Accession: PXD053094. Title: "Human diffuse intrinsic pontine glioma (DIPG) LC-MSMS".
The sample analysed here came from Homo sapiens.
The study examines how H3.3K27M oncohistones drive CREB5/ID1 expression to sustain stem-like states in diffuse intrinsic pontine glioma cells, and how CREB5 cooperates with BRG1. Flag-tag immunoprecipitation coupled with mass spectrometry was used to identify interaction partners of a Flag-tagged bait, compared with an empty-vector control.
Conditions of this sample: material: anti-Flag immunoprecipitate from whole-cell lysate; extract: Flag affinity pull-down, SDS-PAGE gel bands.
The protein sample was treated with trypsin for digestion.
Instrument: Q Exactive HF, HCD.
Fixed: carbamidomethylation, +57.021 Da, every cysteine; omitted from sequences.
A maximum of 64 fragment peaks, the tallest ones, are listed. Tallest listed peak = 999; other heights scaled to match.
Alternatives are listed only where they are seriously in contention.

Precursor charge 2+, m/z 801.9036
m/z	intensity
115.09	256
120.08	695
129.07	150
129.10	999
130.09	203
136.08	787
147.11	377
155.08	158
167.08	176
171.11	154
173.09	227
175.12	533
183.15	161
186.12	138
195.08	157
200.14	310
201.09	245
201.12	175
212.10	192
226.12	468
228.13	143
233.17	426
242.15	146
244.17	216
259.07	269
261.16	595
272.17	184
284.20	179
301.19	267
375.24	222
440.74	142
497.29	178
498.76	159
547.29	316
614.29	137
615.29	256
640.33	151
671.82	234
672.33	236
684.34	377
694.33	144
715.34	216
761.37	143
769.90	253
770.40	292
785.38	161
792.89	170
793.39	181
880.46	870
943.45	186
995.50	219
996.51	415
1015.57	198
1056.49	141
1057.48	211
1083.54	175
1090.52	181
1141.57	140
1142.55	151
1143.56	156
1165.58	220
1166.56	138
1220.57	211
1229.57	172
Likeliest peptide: LFLSM[+15.9949]DPVHGDISR [99%]
PTMs: oxidation on M5; Precursor error: +3.4 ppm; Organism: Homo sapiens; Observed mass: 1601.793 Da; Residues the ladder does not order: L1-F2, S4-M5, P7-V8, G10-D11, I12-S13
Fragment matches:
- 175.12: y1
- 375.24: y3
- 547.29: y5
- 684.34: y6
- 880.46: y8
- 440.74: y8++
- 995.50: y9
- 1229.57: y11
- 615.29: y11++
- 671.82: y12++
- 261.16: b2
- 233.17: a2
- 792.89: precursor-H2O++
- 793.39: precursor-NH3++
- 120.08: imm(F)
- 672.33: y12++ isotope